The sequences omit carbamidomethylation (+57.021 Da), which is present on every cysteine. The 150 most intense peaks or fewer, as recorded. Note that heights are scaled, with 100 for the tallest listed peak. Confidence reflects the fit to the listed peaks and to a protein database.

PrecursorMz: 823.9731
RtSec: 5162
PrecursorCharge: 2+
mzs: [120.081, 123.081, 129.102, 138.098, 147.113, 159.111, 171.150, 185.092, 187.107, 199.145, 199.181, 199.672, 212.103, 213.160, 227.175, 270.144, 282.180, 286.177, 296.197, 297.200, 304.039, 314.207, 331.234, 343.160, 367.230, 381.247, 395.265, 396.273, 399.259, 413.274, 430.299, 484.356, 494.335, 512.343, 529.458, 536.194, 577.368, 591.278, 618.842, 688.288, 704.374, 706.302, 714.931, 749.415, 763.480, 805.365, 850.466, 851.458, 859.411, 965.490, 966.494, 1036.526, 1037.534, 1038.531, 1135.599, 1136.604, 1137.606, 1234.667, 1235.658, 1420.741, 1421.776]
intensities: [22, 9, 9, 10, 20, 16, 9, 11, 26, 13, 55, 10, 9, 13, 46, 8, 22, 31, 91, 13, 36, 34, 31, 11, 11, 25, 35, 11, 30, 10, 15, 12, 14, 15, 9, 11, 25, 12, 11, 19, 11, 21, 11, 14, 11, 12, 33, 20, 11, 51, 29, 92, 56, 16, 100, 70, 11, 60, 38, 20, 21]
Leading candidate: LLSVVVADTGDFVALK - confident
Cleavages seen: 12 of 15; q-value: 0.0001; From protein: transaldolase (TGME49_229360, S8F088); Organism: Toxoplasma gondii
Annotated peaks: 120.081 [immonium F] | 129.102 [y1-H2O] | 147.113 [y1] | 159.111 [int SV-CO] | 171.150 [int VV-CO] | 187.107 [int SV] | 199.145 [int VV] | 199.181 [a2] | 227.175 [b2] | 286.177 [int SVV] | 296.197 [b3-H2O] | 297.200 [b3-H2O iso1] | 314.207 [b3] | 331.234 [y3] | 395.265 [b4-H2O] | 396.273 [b4-H2O iso1] | 399.259 [int LSVV] | 413.274 [b4] | 430.299 [y4] | 494.335 [b5-H2O] | 512.343 [b5] | 577.368 [y5] | 749.415 [y7] | 850.466 [y8] | 965.490 [y9] | 966.494 [y9 iso1] | 1036.526 [y10] | 1037.534 [y10 iso1] | 1038.531 [y10 iso2] | 1135.599 [y11] | 1136.604 [y11 iso1] | 1137.606 [y11 iso2] | 1234.667 [y12] | 1420.741 [y14]

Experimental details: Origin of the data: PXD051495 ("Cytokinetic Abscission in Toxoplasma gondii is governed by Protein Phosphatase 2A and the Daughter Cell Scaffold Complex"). The sample derives from Toxoplasma gondii. Proteins were digested with trypsin. For these measurements the instrument was Q Exactive HF.